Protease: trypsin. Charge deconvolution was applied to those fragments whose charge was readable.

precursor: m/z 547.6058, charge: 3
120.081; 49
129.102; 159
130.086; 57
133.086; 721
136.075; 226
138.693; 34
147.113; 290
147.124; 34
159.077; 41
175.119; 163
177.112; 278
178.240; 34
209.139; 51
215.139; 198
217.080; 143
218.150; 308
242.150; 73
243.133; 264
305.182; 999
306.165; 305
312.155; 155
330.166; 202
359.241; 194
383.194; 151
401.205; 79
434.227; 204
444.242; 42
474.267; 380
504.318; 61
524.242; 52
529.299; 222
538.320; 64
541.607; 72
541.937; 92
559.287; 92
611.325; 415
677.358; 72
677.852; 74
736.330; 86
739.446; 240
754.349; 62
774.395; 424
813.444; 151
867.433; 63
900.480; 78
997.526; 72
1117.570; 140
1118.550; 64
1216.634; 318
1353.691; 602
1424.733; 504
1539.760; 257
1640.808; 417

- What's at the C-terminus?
  It is arginine (R).

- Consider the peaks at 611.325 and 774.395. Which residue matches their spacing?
  gap=163.070; residue=tyrosine (Y); residue mass=163.063

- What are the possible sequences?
  TN[+0.9840]AHVETLYHDIAR
Est. probability: 0.95

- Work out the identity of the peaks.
  y11+ at 1353.69, y12+ at 1424.73, y6+ at 774.40, p+ at 1640.81, y5+ at 611.33, y4+ at 474.27, y10+ at 1216.63, y5++ at 306.17, y13+ at 1539.76, immonium Y at 136.08, int(VET) at 330.17, int(TL) at 215.14, y3+ at 359.24, y1+ at 175.12, int(VET-H2O) at 312.16, b2+ at 217.08, y9+ at 1117.57, p-NH3+++ at 541.94, y9++ at 559.29, b7-H2O+ at 736.33, p-H2O+++ at 541.61, y11++ at 677.36, b8+ at 867.43, b7+ at 754.35, b5+ at 524.24, y7++ at 444.24

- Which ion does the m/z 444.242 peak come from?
  The peak at m/z 444.242 comes from y7++, that is, the last 7 residues (LYHDIAR), charge 2+.

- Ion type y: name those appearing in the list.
  y1, y3, y4, y5, y6, y7, y9, y10, y11, y12 and y13.